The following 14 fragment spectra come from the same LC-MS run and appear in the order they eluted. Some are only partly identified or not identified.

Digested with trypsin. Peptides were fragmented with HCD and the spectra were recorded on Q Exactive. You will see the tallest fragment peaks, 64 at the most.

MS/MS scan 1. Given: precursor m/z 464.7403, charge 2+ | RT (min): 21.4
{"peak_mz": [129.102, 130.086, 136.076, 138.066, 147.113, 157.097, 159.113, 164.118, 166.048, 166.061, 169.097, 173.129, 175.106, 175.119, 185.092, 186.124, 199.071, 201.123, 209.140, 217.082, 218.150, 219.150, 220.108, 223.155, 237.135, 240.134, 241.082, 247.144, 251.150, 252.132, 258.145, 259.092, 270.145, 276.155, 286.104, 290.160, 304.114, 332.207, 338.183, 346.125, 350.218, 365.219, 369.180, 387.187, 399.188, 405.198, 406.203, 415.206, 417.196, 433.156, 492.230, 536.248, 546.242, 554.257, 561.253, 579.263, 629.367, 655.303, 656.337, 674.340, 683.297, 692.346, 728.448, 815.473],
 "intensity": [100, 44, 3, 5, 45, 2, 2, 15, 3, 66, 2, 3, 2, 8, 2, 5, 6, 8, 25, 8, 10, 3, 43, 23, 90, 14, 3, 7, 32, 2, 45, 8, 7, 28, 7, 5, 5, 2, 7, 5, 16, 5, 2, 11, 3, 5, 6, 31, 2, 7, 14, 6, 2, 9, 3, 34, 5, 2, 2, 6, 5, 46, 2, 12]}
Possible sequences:
1) VHLSSEEK, 99%
Modified residues: none
Chemical formula: C39H65N11O15
Measured neutral mass: 927.466 Da
Peak identities:
129.102  y(1)-H2O
130.086  y(1)-NH3
147.113  y(1)
173.129  LS-CO internal
199.071  SE-H2O internal
201.123  LS internal
209.140  a(2)
217.082  SE internal
223.155  HL-CO internal
237.135  b(2)
241.082  EE-H2O internal
251.150  HL internal
258.145  y(2)-H2O
259.092  EE internal
276.155  y(2)
286.104  SSE-H2O internal
304.114  SSE internal
332.207  b(3)-H2O
338.183  HLS internal
346.125  SEE internal
350.218  b(3)
387.187  y(3)-H2O
405.198  y(3)
406.203  y(7)-H2O++
415.206  y(7)++
417.196  LSSE internal
433.156  SSEE internal
492.230  y(4)
561.253  y(5)-H2O
579.263  y(5)
674.340  y(6)-H2O
692.346  y(6)

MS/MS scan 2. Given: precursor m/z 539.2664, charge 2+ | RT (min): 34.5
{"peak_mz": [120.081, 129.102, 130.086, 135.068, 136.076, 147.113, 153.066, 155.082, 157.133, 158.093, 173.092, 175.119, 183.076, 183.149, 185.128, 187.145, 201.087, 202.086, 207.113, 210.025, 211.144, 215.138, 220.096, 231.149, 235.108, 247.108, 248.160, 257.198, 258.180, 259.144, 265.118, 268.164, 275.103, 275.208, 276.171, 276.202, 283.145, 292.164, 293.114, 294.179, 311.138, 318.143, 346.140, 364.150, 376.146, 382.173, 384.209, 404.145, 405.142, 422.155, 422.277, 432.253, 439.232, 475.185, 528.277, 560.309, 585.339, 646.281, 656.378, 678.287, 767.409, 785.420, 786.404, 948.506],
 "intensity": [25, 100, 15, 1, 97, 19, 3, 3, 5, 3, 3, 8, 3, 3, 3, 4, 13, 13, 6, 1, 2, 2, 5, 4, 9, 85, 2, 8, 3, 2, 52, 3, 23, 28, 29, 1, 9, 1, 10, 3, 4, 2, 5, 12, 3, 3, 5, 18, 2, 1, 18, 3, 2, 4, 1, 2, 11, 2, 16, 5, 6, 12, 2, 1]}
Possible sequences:
1) EYEAYFKK, 99%
Modified residues: none
Chemical formula: C52H72N10O15
Measured neutral mass: 1076.518 Da
Peak identities:
120.081  imm. F
129.102  y(1)-H2O
130.086  y(1)-NH3
136.076  imm. Y
147.113  y(1)
173.092  EA-CO internal
183.076  EA-H2O internal
201.087  EA internal
207.113  AY-CO internal
235.108  AY internal
257.198  y(2)-H2O
258.180  y(2)-NH3
265.118  a(2)
275.103  b(2)-H2O
275.208  y(2)
276.171  FK internal
283.145  YF-CO internal
293.114  b(2)
311.138  YF internal
346.140  YEA-H2O internal
364.150  YEA internal
384.209  y(6)-H2O++
404.145  b(3)-H2O
422.155  b(3)
422.277  y(3)
439.232  YFK internal
475.185  b(4)-H2O
585.339  y(4)
656.378  y(5)
767.409  y(6)-H2O
785.420  y(6)

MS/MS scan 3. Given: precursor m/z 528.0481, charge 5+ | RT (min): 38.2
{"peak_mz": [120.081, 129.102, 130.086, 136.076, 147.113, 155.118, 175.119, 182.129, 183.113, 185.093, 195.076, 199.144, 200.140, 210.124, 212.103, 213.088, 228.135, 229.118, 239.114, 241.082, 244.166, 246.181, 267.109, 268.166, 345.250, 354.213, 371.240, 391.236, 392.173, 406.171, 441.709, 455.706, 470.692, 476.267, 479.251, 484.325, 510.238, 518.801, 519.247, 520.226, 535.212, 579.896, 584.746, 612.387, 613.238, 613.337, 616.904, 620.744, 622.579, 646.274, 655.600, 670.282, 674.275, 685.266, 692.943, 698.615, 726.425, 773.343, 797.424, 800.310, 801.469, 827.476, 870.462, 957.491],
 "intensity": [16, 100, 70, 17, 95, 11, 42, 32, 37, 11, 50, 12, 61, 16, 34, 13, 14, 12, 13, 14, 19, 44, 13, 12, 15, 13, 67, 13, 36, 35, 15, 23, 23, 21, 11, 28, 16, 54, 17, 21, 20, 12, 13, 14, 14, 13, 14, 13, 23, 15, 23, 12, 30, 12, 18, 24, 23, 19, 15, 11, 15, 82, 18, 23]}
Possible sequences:
1) VGDRDTEHEEGNEETHEVEVVVK, 90%
Modified residues: none
Chemical formula: C108H170N32O45
Measured neutral mass: 2635.204 Da
Peak identities:
129.102  a(2)
130.086  y(1)-NH3
147.113  y(1)
246.181  y(2)
345.250  y(3)
455.706  b(8)++
520.226  b(9)++
584.746  b(10)++
655.600  b(17)+++
670.282  b(12)++
773.343  b(7)
801.469  y(7)
Probable co-eluting peptide: QVTNQLPVR (2+, m/z 527.80): y(1) 175.119, b(2) 228.135, y(3) 371.240, y(4) 484.325, y(5) 612.387, y(6) 726.425, y(7) 827.476

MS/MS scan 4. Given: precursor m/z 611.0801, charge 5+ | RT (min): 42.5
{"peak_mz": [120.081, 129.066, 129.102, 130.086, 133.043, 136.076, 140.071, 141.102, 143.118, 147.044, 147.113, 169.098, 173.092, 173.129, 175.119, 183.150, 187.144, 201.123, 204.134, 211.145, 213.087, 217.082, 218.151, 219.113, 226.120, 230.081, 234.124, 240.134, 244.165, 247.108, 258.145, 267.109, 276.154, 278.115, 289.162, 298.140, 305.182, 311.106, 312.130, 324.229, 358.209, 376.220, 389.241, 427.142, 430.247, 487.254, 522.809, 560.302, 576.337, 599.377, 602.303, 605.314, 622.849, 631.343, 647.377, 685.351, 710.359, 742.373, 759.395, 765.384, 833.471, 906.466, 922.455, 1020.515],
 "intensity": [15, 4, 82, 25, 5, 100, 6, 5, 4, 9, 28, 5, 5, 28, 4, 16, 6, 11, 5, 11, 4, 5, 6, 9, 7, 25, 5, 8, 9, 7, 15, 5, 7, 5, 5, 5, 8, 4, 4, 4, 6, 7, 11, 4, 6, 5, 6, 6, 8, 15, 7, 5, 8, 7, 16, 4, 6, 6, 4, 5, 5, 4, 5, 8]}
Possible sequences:
1) YM(+15.99)C(+57.02)EHQETISSHLKEC(+57.02)C(+57.02)DKPILEK, 90%
Modified residues: oxidation on M2, carbamidomethylation on C3, carbamidomethylation on C16 and carbamidomethylation on C17
Chemical formula: C127H203N35O44S4
Measured neutral mass: 3050.364 Da
Peak identities:
129.102  y(1)-H2O
130.086  y(1)-NH3
133.043  imm. C(cam)
136.076  imm. Y
147.113  y(1)
247.108  b(2)-CH4SO
258.145  y(2)-H2O
276.154  y(2)
311.106  b(2)
312.130  SSH internal
324.229  PIL internal
389.241  y(3)
427.142  C(+57.02)EH internal
599.377  y(5)
710.359  y(11)++
922.455  y(15)++
1020.515  y(17)-H2O++

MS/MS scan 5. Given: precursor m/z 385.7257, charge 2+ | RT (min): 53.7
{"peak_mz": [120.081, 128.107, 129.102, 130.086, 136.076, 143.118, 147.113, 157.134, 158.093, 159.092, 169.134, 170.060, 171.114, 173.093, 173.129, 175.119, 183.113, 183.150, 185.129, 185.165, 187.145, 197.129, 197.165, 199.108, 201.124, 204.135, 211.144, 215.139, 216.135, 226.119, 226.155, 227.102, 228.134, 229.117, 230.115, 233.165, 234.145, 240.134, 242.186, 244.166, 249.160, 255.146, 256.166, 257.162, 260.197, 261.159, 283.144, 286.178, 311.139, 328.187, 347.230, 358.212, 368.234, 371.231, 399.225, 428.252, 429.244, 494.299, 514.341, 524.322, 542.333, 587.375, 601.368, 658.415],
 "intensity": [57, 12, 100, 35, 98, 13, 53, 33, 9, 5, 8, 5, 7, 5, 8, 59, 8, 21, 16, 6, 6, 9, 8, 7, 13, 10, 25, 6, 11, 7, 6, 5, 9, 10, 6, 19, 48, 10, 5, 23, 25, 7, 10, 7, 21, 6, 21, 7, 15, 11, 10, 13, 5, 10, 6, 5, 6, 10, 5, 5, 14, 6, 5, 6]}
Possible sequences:
1) EVGIQPK, 90%
Modified residues: none
Chemical formula: C34H59N9O11
Measured neutral mass: 769.437 Da
Peak identities:
129.102  y(1)-H2O
130.086  y(1)-NH3
147.113  y(1)
201.124  a(2)
226.155  y(2)-H2O
229.117  b(2)
244.166  y(2)
371.231  a(4)
399.225  b(4)
542.333  y(5)

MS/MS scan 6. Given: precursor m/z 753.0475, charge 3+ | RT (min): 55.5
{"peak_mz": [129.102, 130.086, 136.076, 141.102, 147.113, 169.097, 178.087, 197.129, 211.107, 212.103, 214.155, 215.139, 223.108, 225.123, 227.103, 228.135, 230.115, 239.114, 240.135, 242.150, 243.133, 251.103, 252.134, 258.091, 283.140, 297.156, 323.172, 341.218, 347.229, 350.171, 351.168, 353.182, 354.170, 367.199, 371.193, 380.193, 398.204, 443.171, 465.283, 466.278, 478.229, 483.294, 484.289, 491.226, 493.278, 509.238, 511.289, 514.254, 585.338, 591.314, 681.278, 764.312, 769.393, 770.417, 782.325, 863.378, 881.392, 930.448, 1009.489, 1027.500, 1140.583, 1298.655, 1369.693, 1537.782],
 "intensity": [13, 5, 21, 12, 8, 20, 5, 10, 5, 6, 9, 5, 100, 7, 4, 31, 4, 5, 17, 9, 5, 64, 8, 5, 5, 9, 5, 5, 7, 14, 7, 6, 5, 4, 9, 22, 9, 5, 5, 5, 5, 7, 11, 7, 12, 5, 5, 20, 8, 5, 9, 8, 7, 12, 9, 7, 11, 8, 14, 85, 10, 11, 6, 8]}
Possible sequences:
1) SYVQLEPAAGTLPC(+57.02)GQTHTVK, 99%
Modified residues: carbamidomethylation on C14
Chemical formula: C98H157N27O32S
Measured neutral mass: 2256.121 Da
Peak identities:
129.102  y(1)-H2O
130.086  y(1)-NH3
136.076  imm. Y
141.102  PA-CO internal
147.113  y(1)
169.097  PA internal
197.129  TL-H2O internal
212.103  QT-H2O internal
214.155  QL-CO internal
215.139  TL internal
223.108  a(2)
225.123  LE-H2O internal
227.103  EP internal
228.135  VQ internal
230.115  QT internal
239.114  TH internal
240.135  PAA internal
242.150  QL internal
243.133  LE internal
251.103  b(2)
258.091  PC(+57.02) internal
297.156  PAAG internal
341.218  VQL internal
347.229  y(3)
350.171  b(3)
353.182  QLE-H2O internal
371.193  QLE internal
398.204  PAAGT internal
443.171  PC(+57.02)GQ internal
466.278  y(4)-H2O
478.229  b(4)
484.289  y(4)
511.289  PAAGTL internal
514.254  y(9)++
585.338  y(5)
591.314  b(5)
681.278  PC(+57.02)GQTH internal
769.393  y(15)++
770.417  y(7)
930.448  y(8)
1009.489  y(9)-H2O
1027.500  y(9)
1140.583  y(10)
1298.655  y(12)
1369.693  y(13)
1537.782  y(15)

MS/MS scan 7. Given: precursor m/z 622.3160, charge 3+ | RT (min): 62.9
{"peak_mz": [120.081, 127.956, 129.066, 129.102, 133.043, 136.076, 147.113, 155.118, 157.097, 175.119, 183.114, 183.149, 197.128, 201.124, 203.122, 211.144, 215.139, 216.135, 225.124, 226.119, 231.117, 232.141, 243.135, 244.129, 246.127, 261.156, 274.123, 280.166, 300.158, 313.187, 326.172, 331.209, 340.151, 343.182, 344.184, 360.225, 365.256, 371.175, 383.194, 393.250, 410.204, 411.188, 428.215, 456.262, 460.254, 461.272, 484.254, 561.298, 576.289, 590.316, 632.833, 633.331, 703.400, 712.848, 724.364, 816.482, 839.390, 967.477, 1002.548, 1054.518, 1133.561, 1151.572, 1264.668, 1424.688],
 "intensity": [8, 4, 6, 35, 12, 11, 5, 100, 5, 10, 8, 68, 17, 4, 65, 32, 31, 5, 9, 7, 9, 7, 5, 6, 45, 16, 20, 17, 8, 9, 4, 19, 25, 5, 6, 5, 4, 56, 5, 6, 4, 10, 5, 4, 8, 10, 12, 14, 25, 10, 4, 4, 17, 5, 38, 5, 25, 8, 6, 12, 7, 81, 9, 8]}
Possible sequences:
1) VMPIC(+57.02)LPSKDYTEVGR, 99%
Modified residues: carbamidomethylation on C5
Chemical formula: C81H133N21O25S2
Measured neutral mass: 1863.926 Da
Peak identities:
133.043  imm. C(cam)
136.076  imm. Y
175.119  y(1)
203.122  a(2)
231.117  b(2)
232.141  y(2)
313.187  PSK internal
331.209  y(3)
371.175  PIC(+57.02) internal
428.215  PSKD internal
460.254  y(4)
561.298  y(5)
576.289  y(10)++
632.833  y(11)++
633.331  y(11)++ 13C
712.848  y(12)++
724.364  y(6)
839.390  y(7)
967.477  y(8)
1054.518  y(9)
1133.561  y(10)-H2O
1151.572  y(10)
1264.668  y(11)
1424.688  y(12)

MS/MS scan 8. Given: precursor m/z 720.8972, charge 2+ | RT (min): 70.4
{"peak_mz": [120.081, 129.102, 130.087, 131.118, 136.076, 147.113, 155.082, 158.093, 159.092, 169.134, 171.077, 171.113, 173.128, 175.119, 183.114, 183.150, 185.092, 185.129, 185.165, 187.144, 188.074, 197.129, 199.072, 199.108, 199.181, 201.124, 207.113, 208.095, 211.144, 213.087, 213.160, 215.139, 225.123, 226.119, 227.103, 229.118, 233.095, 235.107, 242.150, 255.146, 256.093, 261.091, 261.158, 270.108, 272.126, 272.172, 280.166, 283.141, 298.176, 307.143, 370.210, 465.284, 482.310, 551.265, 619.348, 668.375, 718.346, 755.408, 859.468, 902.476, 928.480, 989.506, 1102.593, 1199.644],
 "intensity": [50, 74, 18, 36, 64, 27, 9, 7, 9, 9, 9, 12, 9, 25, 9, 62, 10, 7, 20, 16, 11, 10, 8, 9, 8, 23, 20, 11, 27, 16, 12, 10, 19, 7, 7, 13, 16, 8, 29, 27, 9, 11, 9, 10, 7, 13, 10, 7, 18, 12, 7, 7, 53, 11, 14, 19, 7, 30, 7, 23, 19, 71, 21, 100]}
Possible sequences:
1) IQPLSFSGEPLPR, 99%
Modified residues: none
Chemical formula: C66H105N17O19
Measured neutral mass: 1439.780 Da
Peak identities:
120.081  imm. F
158.093  y(1)-NH3
175.119  y(1)
225.123  b(2)-NH3
242.150  b(2)
255.146  y(2)-NH3
272.172  y(2)
280.166  PLS-H2O internal
298.176  PLS internal
465.284  y(4)-NH3
482.310  y(4)
668.375  y(6)
755.408  y(7)
902.476  y(8)
989.506  y(9)
1102.593  y(10)
1199.644  y(11)

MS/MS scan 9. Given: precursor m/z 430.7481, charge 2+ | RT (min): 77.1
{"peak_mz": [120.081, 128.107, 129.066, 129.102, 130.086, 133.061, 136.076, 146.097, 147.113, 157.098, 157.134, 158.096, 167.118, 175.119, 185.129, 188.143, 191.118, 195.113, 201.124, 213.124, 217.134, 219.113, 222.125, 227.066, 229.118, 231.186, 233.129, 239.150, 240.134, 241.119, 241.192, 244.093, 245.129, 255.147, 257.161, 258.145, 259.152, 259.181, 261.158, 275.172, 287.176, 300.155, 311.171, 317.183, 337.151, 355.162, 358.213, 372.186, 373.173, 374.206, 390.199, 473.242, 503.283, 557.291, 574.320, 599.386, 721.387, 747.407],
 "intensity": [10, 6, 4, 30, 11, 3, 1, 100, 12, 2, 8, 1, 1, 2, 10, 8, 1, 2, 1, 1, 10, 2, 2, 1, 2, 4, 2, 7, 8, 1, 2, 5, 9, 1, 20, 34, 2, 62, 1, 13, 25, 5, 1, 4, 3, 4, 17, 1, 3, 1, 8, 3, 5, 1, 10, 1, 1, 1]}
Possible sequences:
1) PFLLNEK, 60%
Measured neutral mass: 859.482 Da
Peak identities:
120.081  imm. F
129.102  y(1)-H2O
130.086  y(1)-NH3
147.113  y(1)
217.134  a(2)
245.129  b(2)
258.145  y(2)-H2O
358.213  b(3)
372.186  y(3)-H2O
373.173  y(3)-NH3
390.199  y(3)
503.283  y(4)

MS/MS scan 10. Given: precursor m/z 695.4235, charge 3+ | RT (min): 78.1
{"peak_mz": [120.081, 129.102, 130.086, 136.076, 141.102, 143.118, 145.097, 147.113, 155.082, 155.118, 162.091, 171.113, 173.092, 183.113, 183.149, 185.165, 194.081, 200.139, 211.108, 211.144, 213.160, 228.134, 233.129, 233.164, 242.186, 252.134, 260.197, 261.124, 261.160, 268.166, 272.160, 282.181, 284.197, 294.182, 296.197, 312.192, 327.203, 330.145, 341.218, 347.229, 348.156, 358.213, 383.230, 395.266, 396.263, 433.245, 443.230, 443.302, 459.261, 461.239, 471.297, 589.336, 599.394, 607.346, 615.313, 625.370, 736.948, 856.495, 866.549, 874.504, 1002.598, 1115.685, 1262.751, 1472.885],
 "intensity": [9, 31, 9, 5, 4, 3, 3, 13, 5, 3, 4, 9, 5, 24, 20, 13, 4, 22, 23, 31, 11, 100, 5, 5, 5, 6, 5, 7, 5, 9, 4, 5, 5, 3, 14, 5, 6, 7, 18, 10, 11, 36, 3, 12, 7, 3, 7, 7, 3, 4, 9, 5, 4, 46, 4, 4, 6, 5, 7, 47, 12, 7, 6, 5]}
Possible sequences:
1) LNLVATPLFLKPGIPYSIK, 99%
Modified residues: none
Chemical formula: C102H166N22O24
Measured neutral mass: 2083.249 Da
Peak identities:
120.081  imm. F
129.102  y(1)-H2O
130.086  y(1)-NH3
136.076  imm. Y
143.118  VA-CO internal
145.097  AT-CO internal
147.113  y(1)
155.082  PG internal
171.113  VA internal
173.092  AT internal
183.149  PL-CO internal
185.165  LV-CO internal
200.139  a(2)
211.108  b(2)-NH3
211.144  PL internal
213.160  LV internal
228.134  b(2)
233.129  PY-CO internal
233.164  LF-CO internal
242.186  y(2)-H2O
260.197  y(2)
261.124  PY internal
261.160  LF internal
268.166  PGI internal
272.160  VAT internal
284.197  LVA internal
294.182  TPL-H2O internal
312.192  TPL internal
327.203  NLV internal
330.145  PYS-H2O internal
341.218  b(3)
347.229  y(3)
348.156  PYS internal
358.213  PLF internal
383.230  ATPL internal
396.263  LKPG internal
459.261  TPLF internal
461.239  IPYS internal
471.297  PLFL internal
589.336  y(5)-H2O
599.394  PLFLK internal
607.346  y(5)
615.313  PGIPYS internal
736.948  y(13)++
856.495  y(8)-H2O
874.504  y(8)
1002.598  y(9)
1115.685  y(10)
1262.751  y(11)
1472.885  y(13)

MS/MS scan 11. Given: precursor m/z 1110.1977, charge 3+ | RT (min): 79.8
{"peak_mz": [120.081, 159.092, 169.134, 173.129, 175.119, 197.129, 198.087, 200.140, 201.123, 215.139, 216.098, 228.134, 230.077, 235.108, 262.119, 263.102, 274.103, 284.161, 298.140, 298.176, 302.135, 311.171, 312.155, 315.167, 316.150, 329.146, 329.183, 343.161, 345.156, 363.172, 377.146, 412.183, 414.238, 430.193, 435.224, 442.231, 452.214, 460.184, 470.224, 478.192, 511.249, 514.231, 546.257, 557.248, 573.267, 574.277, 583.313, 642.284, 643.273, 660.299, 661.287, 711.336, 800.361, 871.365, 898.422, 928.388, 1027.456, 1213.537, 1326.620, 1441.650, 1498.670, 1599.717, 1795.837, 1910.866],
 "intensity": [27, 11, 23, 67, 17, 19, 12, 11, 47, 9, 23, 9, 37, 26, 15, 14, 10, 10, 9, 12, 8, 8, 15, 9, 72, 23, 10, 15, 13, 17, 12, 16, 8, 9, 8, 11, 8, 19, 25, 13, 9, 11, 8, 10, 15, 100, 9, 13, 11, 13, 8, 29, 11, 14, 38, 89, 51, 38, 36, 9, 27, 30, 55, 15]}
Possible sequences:
1) SLDFNTLVDNISVDPVTGDLWVGC(+57.02)HPNGMR, 98%
Modified residues: carbamidomethylation on C24
Chemical formula: C144H222N40O47S2
Measured neutral mass: 3327.571 Da
Peak identities:
120.081  imm. F
159.092  imm. W
169.134  PV-CO internal
173.129  a(2)
175.119  y(1)
197.129  PV internal
198.087  NT-H2O internal
200.140  NI-CO internal
201.123  b(2)
215.139  TL internal
216.098  NT internal
228.134  NI internal
230.077  DN internal
235.108  DF-CO internal
262.119  FN internal
263.102  DF internal
274.103  TGD internal
298.140  b(3)-H2O
298.176  PVT internal
302.135  SVD internal
311.171  NTL-H2O internal
312.155  VDP internal
315.167  NIS internal
316.150  b(3)
329.146  VDN internal
329.183  NTL internal
343.161  DNI internal
377.146  DFN internal
414.238  NISV internal
430.193  DNIS internal
442.231  LVDN internal
470.224  PVTGD internal
478.192  DFNT internal
514.231  y(9)++
557.248  y(5)-NH3
574.277  y(5)
583.313  PVTGDL internal
660.299  b(6)-H2O
661.287  b(6)-NH3
711.336  y(6)
800.361  y(14)++
871.365  y(7)
898.422  y(16)++
928.388  y(8)
1027.456  y(9)
1213.537  y(10)
1326.620  y(11)
1441.650  y(12)
1498.670  y(13)
1599.717  y(14)
1795.837  y(16)
1910.866  y(17)

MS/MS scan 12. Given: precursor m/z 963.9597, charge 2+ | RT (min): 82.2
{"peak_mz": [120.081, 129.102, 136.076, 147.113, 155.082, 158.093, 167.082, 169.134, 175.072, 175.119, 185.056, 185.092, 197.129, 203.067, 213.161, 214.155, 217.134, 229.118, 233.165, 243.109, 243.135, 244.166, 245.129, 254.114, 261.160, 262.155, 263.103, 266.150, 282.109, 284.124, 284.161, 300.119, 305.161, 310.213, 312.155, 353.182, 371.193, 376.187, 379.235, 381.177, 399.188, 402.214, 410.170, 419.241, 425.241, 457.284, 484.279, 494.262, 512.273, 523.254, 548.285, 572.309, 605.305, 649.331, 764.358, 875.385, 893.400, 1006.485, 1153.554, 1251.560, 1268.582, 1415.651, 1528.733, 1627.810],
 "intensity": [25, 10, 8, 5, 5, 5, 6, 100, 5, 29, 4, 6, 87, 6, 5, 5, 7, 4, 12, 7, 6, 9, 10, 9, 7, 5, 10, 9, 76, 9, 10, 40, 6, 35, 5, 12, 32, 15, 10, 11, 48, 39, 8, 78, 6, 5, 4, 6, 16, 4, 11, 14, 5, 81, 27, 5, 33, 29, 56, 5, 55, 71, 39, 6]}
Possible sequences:
1) DSPVLFDFIEDTEPFR, 99%
Modified residues: none
Chemical formula: C89H127N19O29
Measured neutral mass: 1925.905 Da
Peak identities:
120.081  imm. F
158.093  y(1)-NH3
167.082  SP-H2O internal
169.134  PV-CO internal
175.072  a(2)
175.119  y(1)
185.056  b(2)-H2O
185.092  SP internal
197.129  PV internal
203.067  b(2)
213.161  VL internal
217.134  PF-CO internal
233.165  LF-CO internal
243.135  IE internal
245.129  PF internal
261.160  LF internal
263.103  FD internal
266.150  SPV-H2O internal
282.109  b(3)-H2O
284.161  SPV internal
300.119  b(3)
305.161  y(2)-NH3
310.213  PVL internal
371.193  a(4)
376.187  LFD internal
381.177  b(4)-H2O
399.188  b(4)
402.214  y(3)-NH3
410.170  FDF internal
419.241  y(3)
457.284  PVLF internal
484.279  a(5)
494.262  b(5)-H2O
512.273  b(5)
523.254  LFDF internal
548.285  y(4)
572.309  PVLFD internal
649.331  y(5)
764.358  y(6)
875.385  y(7)-H2O
893.400  y(7)
1006.485  y(8)
1153.554  y(9)
1251.560  y(10)-NH3
1268.582  y(10)
1415.651  y(11)
1528.733  y(12)
1627.810  y(13)

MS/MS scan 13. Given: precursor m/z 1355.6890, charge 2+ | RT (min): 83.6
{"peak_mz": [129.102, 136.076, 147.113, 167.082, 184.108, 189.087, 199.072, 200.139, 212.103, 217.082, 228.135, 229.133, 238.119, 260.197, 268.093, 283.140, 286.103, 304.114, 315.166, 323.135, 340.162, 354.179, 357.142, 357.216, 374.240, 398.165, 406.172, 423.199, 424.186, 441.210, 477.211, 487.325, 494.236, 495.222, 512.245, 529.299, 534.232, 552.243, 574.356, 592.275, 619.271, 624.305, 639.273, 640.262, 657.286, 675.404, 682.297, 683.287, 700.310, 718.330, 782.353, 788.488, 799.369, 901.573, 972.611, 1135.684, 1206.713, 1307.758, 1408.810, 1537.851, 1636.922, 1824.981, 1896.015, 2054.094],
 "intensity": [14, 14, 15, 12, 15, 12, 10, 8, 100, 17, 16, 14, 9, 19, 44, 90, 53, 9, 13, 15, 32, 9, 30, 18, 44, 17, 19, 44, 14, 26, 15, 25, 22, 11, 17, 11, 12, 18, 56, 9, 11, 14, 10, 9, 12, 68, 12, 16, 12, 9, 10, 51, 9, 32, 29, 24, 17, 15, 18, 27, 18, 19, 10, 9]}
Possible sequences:
1) DTSAPNAGTAGMVETTAYALLTSLNLK, 99%
Modified residues: none
Chemical formula: C116H192N30O42S
Measured neutral mass: 2709.363 Da
Peak identities:
129.102  y(1)-H2O
136.076  imm. Y
147.113  y(1)
184.108  PN-CO internal
189.087  a(2)
199.072  b(2)-H2O
200.139  LN-CO internal
212.103  PN internal
217.082  b(2)
228.135  LN internal
260.197  y(2)
283.140  APN internal
286.103  b(3)-H2O
304.114  b(3)
315.166  SLN internal
340.162  PNAG internal
354.179  APNA internal
357.142  b(4)-H2O
357.216  y(3)-NH3
374.240  y(3)
441.210  PNAGT internal
487.325  y(4)
512.245  PNAGTA internal
574.356  y(5)
639.273  b(7)-H2O
640.262  b(7)-NH3
657.286  b(7)
675.404  y(6)
788.488  y(7)
901.573  y(8)
972.611  y(9)
1135.684  y(10)
1206.713  y(11)
1307.758  y(12)
1408.810  y(13)
1537.851  y(14)
1636.922  y(15)
1824.981  y(17)
1896.015  y(18)
2054.094  y(20)

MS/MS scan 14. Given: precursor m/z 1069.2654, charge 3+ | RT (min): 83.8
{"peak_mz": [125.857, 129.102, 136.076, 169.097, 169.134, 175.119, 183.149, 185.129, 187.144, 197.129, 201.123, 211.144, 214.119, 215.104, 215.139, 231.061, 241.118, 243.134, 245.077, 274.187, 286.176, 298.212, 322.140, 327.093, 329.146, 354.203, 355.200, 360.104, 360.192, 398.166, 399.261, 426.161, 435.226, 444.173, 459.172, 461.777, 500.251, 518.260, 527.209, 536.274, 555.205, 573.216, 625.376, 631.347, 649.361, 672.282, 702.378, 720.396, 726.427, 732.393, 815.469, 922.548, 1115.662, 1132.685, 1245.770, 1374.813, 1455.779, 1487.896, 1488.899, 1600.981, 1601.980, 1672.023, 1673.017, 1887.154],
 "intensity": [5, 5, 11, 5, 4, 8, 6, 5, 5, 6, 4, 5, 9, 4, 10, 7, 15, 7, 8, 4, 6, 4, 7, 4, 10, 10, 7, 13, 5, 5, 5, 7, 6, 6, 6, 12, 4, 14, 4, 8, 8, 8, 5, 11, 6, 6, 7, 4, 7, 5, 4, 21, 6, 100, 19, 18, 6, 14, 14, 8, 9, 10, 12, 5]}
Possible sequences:
1) GGVDDEVTLSAYITIALLEIPLPVTHTIVR, 99%
Modified residues: none
Chemical formula: C146H241N35O45
Measured neutral mass: 3204.774 Da
Peak identities:
136.076  imm. Y
169.134  PV-CO internal
175.119  y(1)
183.149  IP-CO internal
185.129  IA internal
187.144  TL-CO internal
197.129  PV internal
201.123  VT internal
211.144  IP internal
214.119  b(3)
215.104  VD internal
215.139  TL internal
231.061  DD internal
243.134  LE internal
245.077  DE internal
274.187  y(2)
286.176  TIA internal
298.212  IAL internal
322.140  SAY internal
329.146  b(4)
355.200  y(6)-NH3++
360.104  DDE internal
399.261  ITIA internal
426.161  b(5)-H2O
435.226  LSAY internal
444.173  b(5)
459.172  VDDE internal
461.777  y(8)++
555.205  b(6)-H2O
573.216  b(6)
625.376  y(5)
672.282  b(7)
726.427  y(6)
922.548  y(8)
1115.662  y(10)-NH3
1132.685  y(10)
1245.770  y(11)
1374.813  y(12)
1487.896  y(13)
1488.899  y(13) 13C
1600.981  y(14)
1601.980  y(14) 13C
1672.023  y(15)
1673.017  y(15) 13C